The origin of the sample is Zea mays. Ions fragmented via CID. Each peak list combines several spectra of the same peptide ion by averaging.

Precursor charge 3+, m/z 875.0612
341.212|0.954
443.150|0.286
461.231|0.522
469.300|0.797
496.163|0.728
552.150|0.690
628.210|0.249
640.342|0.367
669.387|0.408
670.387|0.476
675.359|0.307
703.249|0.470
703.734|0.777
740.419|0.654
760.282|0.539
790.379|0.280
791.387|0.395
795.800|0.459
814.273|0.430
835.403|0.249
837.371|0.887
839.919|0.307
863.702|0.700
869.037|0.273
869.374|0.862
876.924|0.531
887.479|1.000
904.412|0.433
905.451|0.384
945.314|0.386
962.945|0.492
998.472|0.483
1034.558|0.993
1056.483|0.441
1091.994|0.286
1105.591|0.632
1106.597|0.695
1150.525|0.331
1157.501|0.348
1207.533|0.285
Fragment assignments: y(8) (887.479) | y(9) (1034.558) | y(3) (341.212) | prec-NH3+++ (869.374) | y(4) (469.300) | b(5)-NH3 (496.163) | y(10) M+1 (1106.597) | y(7) (740.419) | y(10) (1105.591) | y(17)++ (962.945) | y(18)++ (998.472) | b(8) (814.273) | y(6) (669.387) | b(9) (945.314) | y(16)++ (905.451) | y(12)++ (675.359) | y(15)++ (839.919) | y(14)++ (790.379) | prec-H2O+++ (869.037) | b(6) (628.210)
Sequence: NPDDADADMVDDMLAFFAEAKPPK (very strong, 99%)
Modified residues: none | Chemical formula: C114H171N27O40S2 | Monoisotopic mass: 2622.1618 Da | Backbone bonds with an ion: 13 of 23 | Order not shown by the fragments: N1-D6, M13-L14, E19-A20, P22-K24